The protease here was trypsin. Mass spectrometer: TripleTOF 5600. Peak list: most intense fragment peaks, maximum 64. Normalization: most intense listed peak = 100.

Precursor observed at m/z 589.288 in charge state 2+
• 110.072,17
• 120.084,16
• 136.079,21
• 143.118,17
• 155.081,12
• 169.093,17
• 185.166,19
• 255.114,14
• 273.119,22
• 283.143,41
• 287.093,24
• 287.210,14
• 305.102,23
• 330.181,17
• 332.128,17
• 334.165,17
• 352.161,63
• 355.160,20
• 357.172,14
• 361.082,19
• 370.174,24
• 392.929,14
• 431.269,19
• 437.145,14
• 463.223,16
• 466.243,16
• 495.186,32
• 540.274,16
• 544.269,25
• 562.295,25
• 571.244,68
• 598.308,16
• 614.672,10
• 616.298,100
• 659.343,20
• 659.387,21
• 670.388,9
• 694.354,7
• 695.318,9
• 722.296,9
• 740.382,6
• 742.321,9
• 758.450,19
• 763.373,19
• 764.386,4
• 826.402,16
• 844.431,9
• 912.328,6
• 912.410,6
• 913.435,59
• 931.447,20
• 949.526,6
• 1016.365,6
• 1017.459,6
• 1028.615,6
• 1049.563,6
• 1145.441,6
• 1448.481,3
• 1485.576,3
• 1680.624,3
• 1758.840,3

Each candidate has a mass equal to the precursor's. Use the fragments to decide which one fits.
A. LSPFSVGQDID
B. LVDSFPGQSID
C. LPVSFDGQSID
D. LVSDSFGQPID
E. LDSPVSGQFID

Best fit: B
Matched b and y ions: 1 for A, 6 for B, 4 for C, 2 for D and 1 for E.

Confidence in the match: high
Identified fragments:
imm(F)	120.084
a2	185.166
internal-PGQ	283.143
y3	334.165
internal-PGQS	370.174
b5	562.295
y6	616.298
b6	659.343
y7	763.373
b8	844.431